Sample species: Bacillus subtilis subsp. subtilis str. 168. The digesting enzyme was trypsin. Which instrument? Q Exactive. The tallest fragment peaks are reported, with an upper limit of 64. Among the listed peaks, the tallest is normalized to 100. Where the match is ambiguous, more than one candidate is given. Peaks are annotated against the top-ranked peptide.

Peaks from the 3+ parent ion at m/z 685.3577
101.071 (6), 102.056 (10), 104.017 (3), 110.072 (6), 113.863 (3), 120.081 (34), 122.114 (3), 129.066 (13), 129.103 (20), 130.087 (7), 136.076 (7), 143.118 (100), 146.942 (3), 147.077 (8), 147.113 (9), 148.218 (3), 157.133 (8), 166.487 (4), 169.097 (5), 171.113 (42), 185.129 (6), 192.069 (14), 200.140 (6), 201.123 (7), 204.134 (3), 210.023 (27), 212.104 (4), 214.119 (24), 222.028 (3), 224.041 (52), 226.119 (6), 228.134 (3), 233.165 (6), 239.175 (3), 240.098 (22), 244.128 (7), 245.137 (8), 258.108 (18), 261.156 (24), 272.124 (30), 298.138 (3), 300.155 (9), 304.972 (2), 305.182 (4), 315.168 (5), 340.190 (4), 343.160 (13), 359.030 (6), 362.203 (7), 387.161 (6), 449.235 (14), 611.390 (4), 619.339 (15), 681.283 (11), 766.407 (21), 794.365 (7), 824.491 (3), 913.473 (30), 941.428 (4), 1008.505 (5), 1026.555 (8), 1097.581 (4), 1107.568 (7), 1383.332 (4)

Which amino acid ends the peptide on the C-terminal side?
K = lysine.

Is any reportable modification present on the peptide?
No modification to report.

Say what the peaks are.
[(147.113, "y1"), (204.134, "y2"), (305.182, "y3"), (362.203, "y4"), (449.235, "y5"), (619.339, "y7"), (766.407, "y8"), (913.473, "y9"), (1026.555, "y10"), (129.103, "y1-H2O"), (130.087, "y1-NH3"), (272.124, "internal-GDV"), (315.168, "internal-GEK"), (343.160, "internal-GDVA"), (102.056, "immonium E"), (120.081, "immonium F")]

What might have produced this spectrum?
SANVGEKGDVALFFGLSGTGK
Match confidence: confident